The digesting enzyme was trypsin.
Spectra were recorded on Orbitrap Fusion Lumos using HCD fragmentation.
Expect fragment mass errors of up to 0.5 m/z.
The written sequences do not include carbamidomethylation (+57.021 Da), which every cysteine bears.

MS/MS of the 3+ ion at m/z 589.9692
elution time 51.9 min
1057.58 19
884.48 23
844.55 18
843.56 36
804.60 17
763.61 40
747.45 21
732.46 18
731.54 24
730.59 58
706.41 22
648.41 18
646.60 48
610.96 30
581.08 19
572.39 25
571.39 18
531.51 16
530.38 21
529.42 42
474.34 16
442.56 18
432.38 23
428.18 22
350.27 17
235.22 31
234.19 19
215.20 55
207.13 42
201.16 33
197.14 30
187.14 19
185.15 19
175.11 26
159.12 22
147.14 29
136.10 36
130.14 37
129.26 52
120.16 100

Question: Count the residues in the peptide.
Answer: 15 residues in total.

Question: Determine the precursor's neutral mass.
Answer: The calculation (m/z − 1.00728) × 3 returns 1766.886 Da.

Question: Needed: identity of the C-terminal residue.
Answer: The residue is arginine (R).

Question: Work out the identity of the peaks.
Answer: 120.16: imm(F) | 730.59: y6 | 215.20: a2 | 646.60: y11 2+ | 529.42: y4 | 763.61: y13 2+ | 136.10: imm(Y) | 843.56: y7 | 610.96: y10 2+ | 175.11: y1 | 731.54: y6 isotope | 432.38: y3 | 1057.58: y9 | 844.55: y7 isotope

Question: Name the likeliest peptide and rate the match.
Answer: EISFAYDVLSNPEKR (0.99)

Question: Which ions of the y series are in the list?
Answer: y1, y3, y4, y6, y7, y9, y10, y11 and y13.

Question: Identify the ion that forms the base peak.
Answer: The ion imm(F) gives the peak at m/z 120.16; it corresponds to the immonium ion of phenylalanine.